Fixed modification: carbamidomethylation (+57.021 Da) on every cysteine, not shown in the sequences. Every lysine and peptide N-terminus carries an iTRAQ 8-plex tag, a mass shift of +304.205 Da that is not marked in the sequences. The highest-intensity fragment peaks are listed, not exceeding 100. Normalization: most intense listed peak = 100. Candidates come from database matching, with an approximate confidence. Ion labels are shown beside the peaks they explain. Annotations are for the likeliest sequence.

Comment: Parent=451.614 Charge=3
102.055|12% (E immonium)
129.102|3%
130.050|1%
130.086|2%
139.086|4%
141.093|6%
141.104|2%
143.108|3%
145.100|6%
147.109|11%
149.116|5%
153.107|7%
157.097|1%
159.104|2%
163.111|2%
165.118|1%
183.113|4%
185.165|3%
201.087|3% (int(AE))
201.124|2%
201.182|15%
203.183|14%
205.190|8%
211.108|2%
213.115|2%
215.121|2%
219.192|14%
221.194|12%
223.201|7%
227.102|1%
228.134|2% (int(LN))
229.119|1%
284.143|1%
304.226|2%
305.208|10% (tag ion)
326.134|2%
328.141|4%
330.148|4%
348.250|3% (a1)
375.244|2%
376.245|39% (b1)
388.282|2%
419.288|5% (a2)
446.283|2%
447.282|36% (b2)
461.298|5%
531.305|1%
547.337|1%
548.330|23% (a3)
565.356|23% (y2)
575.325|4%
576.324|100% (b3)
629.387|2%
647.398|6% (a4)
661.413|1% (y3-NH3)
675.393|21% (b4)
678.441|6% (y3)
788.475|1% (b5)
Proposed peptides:
- AAEVLNK [probable, 95%]
Bond coverage: 5 of 6 | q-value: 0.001 | Residues whose order the peaks leave open: N6-K7

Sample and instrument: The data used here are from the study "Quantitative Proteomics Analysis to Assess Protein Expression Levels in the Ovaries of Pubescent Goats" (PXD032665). In terms of species, the sample is from Capra hircus. Sample details: strain: Anhui white goat; material: ovary; itraq mix: prepubertal and pubertal ovaries. Proteolytic enzyme: trypsin. The instrument used was Q Exactive HF.